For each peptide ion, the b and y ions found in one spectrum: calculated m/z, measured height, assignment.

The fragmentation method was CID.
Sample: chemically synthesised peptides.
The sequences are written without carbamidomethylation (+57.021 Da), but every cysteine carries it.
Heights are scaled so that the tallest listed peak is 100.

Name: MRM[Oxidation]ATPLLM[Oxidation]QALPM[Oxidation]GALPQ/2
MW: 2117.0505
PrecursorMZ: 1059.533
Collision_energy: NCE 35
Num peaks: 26
357.213 3 y3
506.221 1 b4
607.269 14 b5
729.360 61 y7
743.883 2 b13²⁺
817.406 9 b7
842.444 9 y8
845.911 3 b15²⁺
881.430 20 b16²⁺
913.481 3 y9
930.490 14 b8
937.972 89 b17²⁺
986.498 7 b18²⁺
1041.540 6 y10
1077.525 6 b9
1188.575 6 y11
1205.584 6 b10
1276.621 14 b11
1301.659 4 y12
1389.705 100 b12
1511.796 19 y14
1612.844 2 y15
1633.793 3 b14
1690.815 1 b15
1761.852 9 b16
1874.936 39 b17

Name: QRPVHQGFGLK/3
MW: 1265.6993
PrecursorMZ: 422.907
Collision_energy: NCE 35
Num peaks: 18
147.113 16 y1
285.167 8 b2
309.677 68 b5²⁺
317.218 11 y3
325.187 8 y6²⁺
373.706 59 b6²⁺
393.716 35 y7²⁺
402.217 11 b7²⁺
464.287 11 y4
475.751 8 b8²⁺
481.288 43 b4
491.777 19 y9²⁺
504.262 92 b9²⁺
521.308 65 y5
560.804 100 b10²⁺
569.828 16 y10²⁺
618.347 35 b5
649.367 57 y6

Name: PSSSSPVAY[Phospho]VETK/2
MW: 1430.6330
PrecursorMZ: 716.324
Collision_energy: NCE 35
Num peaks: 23
248.160 7 y2
272.124 3 b3
359.156 8 b4
377.203 3 y3
446.188 8 b5
476.271 10 y4
493.733 6 y8²⁺
537.249 1 y9²⁺
543.241 2 b6
624.281 7 y11²⁺
642.309 6 b7
667.797 6 y12²⁺
790.338 22 y6
889.407 6 y7
956.376 4 b9
986.459 100 y8
1055.444 7 b10
1073.491 19 y9
1160.523 9 y10
1184.487 10 b11
1247.556 10 y11
1285.535 3 b12
1334.588 4 y12

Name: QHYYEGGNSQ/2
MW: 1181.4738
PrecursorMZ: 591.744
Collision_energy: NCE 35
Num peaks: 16
234.108 60 y2
266.125 10 b2
348.151 15 y3
405.173 10 y4
429.188 30 b3
462.194 75 y5
475.194 15 b8²⁺
518.710 45 b9²⁺
527.715 20 y9²⁺
721.294 80 b5
754.300 15 y7
778.315 20 b6
835.337 25 b7
917.364 10 y8
949.380 70 b8
1036.412 100 b9

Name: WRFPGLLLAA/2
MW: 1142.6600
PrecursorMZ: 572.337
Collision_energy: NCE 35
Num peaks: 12
274.176 3 y3
387.260 2 y4
435.753 3 b7²⁺
490.256 2 b3
492.295 43 b8²⁺
527.813 100 b9²⁺
557.366 10 y6
654.419 2 y7
757.414 3 b6
801.487 1 y8
870.498 8 b7
983.583 11 b8

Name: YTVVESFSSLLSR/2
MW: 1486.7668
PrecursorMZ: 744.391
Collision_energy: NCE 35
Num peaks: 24
262.151 18 y2
265.118 6 b2
364.187 9 b3
375.235 23 y3
463.255 18 b4
488.319 18 y4
562.801 7 y10²⁺
575.351 42 y5
592.298 15 b5
612.335 7 y11²⁺
662.383 66 y6
679.330 14 b6
809.452 51 y7
826.398 10 b7
896.484 95 y8
913.430 7 b8
1000.462 3 b9
1025.526 100 y9
1113.546 6 b10
1124.595 58 y10
1223.663 24 y11
1226.630 11 b11
1313.662 3 b12
1324.711 1 y12

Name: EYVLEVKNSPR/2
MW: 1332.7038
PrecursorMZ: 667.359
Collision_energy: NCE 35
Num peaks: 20
272.172 7 y2
293.113 36 b2
350.709 4 y6²⁺
359.204 18 y3
392.182 36 b3
415.230 4 y7²⁺
471.772 43 y8²⁺
473.247 75 y4
505.266 7 b4
521.306 50 y9²⁺
601.342 86 y5
602.838 46 y10²⁺
634.308 21 b5
700.410 100 y6
733.377 18 b6
829.453 100 y7
942.537 75 y8
975.515 7 b8
1041.605 18 y9
1062.547 7 b9

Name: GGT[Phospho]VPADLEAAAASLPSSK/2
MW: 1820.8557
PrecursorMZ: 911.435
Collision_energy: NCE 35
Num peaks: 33
296.064 4 b3
321.177 1 y3
395.133 4 b4
418.230 40 y4
451.751 1 y10²⁺
531.314 12 y5
563.223 1 b6
572.814 1 y12²⁺
618.346 23 y6
630.328 2 y13²⁺
665.846 2 y14²⁺
678.249 3 b7
689.383 32 y7
714.372 27 y15²⁺
760.420 27 y8
763.907 6 y16²⁺
791.333 26 b8
831.457 17 y9
854.414 6 y17²⁺
882.924 1 y18²⁺
902.494 20 y10
920.376 1 b9
991.413 2 b10
1031.537 14 y11
1062.450 2 b11
1133.487 2 b12
1144.621 10 y12
1204.525 3 b13
1259.648 6 y13
1291.557 2 b14
1330.685 2 y14
1404.641 3 b15
1427.738 100 y15

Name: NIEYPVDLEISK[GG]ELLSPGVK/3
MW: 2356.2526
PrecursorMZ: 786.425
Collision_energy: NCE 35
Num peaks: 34
228.134 12 b2
357.177 28 b3
400.255 12 y4
487.287 23 y5
520.240 13 b4
542.822 2 y9²⁺
586.338 5 y10²⁺
600.372 7 y6
617.293 2 b5
642.880 3 y11²⁺
707.401 5 y12²⁺
713.456 7 y7
716.361 3 b6
758.388 6 b12²⁺
763.943 3 y13²⁺
821.457 3 y14²⁺
831.388 2 b7
842.498 4 y8
870.991 5 y15²⁺
879.451 3 b14²⁺
919.517 100 y16²⁺
935.993 2 b15²⁺
944.472 11 b8
979.509 3 b16²⁺
1001.049 75 y17²⁺
1056.547 31 b18²⁺
1073.515 2 b9
1084.636 2 y9
1106.081 1 b19²⁺
1122.112 3 y19²⁺
1171.668 3 y10
1186.599 2 b10
1284.752 2 y11
1644.812 4 b13

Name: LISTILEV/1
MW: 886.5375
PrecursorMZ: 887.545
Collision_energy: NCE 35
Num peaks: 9
314.207 2 b3
360.213 8 y3
415.255 21 b4
473.297 4 y4
528.339 71 b5
574.345 20 y5
641.423 52 b6
661.377 13 y6
770.466 100 b7

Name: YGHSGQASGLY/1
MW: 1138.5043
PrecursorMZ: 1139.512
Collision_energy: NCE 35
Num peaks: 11
445.183 2 b4
502.204 2 b5
630.263 12 b6
695.336 2 y7
701.300 21 b7
782.368 4 y8
788.332 18 b8
845.354 14 b9
919.427 46 y9
958.438 100 b10
976.448 5 y10

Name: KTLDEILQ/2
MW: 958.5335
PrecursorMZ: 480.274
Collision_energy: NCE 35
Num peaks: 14
147.076 23 y1
230.150 1 b2
260.160 28 y2
343.234 4 b3
373.245 9 y3
407.239 5 b7²⁺
458.261 8 b4
502.287 6 y4
587.304 14 b5
617.314 5 y5
700.388 40 b6
730.398 2 y6
813.472 100 b7
831.446 1 y7

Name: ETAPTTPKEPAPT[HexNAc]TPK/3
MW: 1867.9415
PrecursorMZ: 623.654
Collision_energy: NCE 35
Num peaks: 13
231.098 3 b2
302.135 3 b3
409.219 1 y6²⁺
522.266 2 y8²⁺
526.767 1 b10²⁺
601.283 1 b6
634.840 1 y10²⁺
735.888 5 y12²⁺
762.875 1 b13²⁺
784.414 100 y13²⁺
819.933 78 y14²⁺
955.473 1 b9
1043.526 2 y8